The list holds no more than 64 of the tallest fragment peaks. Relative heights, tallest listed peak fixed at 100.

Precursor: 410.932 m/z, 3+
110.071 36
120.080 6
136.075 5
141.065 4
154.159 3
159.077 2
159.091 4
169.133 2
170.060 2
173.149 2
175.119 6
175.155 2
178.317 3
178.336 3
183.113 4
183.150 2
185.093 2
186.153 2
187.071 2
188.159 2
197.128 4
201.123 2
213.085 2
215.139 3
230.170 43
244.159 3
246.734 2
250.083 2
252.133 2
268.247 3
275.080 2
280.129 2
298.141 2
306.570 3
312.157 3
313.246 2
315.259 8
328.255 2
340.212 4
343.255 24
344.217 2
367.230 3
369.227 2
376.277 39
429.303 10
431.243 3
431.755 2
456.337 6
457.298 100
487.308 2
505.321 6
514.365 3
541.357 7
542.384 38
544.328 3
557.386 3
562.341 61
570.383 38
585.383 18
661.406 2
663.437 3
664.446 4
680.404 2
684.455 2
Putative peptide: [TMT6plex]-LNLVGEK[TMT6plex]
Estimated probability: 98%
Formula: C50[13C]8H101N11[15N]2O15 | Calculated mass: 1229.7749 Da | Intensity explained: 67% | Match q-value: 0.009 | Source protein: Translation machinery-associated protein 16 (TMA16, Q96EY4) | Species: Homo sapiens
Peak identities: int. GE-CO 159.077 | int. GE 187.071 | whole tag 230.170 | y2-H2O 2+ 244.159 | a1 315.259 | b1 343.255 | y1 376.277 | a2 429.303 | b2 457.298 | y2-H2O 487.308 | y2 505.321 | a3 542.384 | y3-H2O 544.328 | y3 562.341 | b3 570.383 | y4 661.406

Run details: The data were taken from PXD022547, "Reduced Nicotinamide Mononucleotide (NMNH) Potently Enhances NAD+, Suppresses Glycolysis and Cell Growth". The sample comes from Homo sapiens. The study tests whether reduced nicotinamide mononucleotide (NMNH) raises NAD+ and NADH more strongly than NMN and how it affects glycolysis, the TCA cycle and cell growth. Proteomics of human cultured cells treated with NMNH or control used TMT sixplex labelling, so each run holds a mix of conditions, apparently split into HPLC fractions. Conditions of this sample: material: cultured cells. The peptides result from digestion with trypsin. These are HCD spectra acquired on Orbitrap Fusion Lumos.